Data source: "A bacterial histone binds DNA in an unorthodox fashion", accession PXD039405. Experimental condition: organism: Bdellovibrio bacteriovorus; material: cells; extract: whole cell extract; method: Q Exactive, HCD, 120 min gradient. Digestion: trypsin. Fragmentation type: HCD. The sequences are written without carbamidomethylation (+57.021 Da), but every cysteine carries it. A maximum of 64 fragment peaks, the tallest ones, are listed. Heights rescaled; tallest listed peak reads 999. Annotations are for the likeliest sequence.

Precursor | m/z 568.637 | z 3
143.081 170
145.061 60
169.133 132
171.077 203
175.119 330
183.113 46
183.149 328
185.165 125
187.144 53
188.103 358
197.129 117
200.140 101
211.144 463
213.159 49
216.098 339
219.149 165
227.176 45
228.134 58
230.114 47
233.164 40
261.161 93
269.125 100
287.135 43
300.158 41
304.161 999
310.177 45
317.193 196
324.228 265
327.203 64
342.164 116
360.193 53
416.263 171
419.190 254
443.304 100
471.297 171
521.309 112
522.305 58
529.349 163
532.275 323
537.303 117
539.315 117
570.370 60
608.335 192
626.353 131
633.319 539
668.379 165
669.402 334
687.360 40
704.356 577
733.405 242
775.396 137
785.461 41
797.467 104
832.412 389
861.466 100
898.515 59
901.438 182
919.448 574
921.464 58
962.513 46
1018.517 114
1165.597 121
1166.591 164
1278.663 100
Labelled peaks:
- int(AA), 143.081
- int(SG), 145.061
- y1, 175.119
- int(PI-CO), 183.149
- a2, 188.103
- int(PI), 211.144
- b2, 216.098
- int(II), 227.176
- int(IF-CO), 233.164
- int(IF), 261.161
- y2-NH3, 287.135
- y2, 304.161
- int(PII), 324.228
- y3, 419.190
- int(PIIF), 471.297
- b5-H2O, 521.309
- y4, 532.275
- b5, 539.315
- y5, 633.319
- b6-H2O, 668.379
- y6, 704.356
- y7, 775.396
- b7, 785.461
- y8, 832.412
- y9-H2O, 901.438
- y9, 919.448
- y10, 1018.517
- y11, 1165.597
- y11 iso1, 1166.591
- y12, 1278.663
Proposed peptide: NTPIIFVSGAATIDER
Match confidence: high, 99%
Not ruled out: n/a
Modified residues: none
Elemental formula: C75H122N20O25
Backbone bonds with an ion: 13 of 15
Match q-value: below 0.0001
Another precursor seems to contribute: QVVIDAITQGM[+15.9949]LVAAR, 3+, precursor 567.65. Ions: b2 228.134, y3 317.193, b3 327.203, y4 416.263, y5 529.349, b6 626.353, y7 733.405, y8 861.466, y9 962.513